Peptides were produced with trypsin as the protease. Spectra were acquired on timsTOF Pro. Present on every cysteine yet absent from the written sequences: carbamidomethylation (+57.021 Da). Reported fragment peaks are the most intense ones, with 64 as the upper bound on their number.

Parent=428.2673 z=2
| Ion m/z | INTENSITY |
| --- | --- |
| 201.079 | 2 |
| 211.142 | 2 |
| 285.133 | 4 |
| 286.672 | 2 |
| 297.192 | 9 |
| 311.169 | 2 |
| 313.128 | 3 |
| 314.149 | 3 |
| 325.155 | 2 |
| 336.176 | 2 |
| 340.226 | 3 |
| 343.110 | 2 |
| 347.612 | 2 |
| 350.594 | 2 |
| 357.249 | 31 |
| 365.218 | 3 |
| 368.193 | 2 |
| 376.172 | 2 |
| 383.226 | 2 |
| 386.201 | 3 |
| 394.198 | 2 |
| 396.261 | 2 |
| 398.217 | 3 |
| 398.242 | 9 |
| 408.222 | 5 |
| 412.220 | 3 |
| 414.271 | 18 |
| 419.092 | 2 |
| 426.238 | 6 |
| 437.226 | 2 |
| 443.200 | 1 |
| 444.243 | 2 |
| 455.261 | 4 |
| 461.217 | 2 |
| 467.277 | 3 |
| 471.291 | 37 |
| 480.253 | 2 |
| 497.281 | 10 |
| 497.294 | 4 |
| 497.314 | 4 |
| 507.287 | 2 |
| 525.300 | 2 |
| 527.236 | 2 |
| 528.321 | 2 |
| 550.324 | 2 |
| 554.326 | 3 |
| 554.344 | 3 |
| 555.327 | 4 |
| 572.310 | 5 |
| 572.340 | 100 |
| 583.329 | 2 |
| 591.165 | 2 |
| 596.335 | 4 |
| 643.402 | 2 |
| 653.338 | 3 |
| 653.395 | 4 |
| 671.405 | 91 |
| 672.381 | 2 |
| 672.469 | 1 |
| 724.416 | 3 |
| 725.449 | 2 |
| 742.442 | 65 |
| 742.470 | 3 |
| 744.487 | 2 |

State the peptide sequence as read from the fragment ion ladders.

Neutral precursor mass: 854.520 Da, from m/z 428.2673 at charge 2+.

Starting from water plus a proton (19.018), the y series reads from the C-terminus:
y(n) 357.249: +338.231 = a gap (residues unknown)
y(n) 414.271: +57.022 = G
y(n) 471.291: +57.020 = G
y(n) 572.340: +101.049 = T
y(n) 671.405: +99.065 = V
y(n) 742.442: +71.037 = A
Difference between MH+ and the last y ion: 113.09 = L/I

These steps get as far as LAVTGG[338.231], leaving the gaps open. I and L are not distinguished.

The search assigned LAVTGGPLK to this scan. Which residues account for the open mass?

- PLK: calculated 338.232, observed 338.231
Peptide mass: 854.523 Da (calculated).

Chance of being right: 99%
Ions assigned:
| m/z | ion |
|---|---|
| 572.34 | y6 |
| 671.41 | y7 |
| 742.44 | y8 |
| 471.29 | y5 |
| 357.25 | y3 |
| 414.27 | y4 |
| 653.40 | y7-18 |
| 596.34 | b7 |
| 554.33 | y6-18 |
| 340.23 | y3-17 |
| 396.26 | y4-18 |
| 286.67 | y6(2+) |
| 211.14 | int. PL |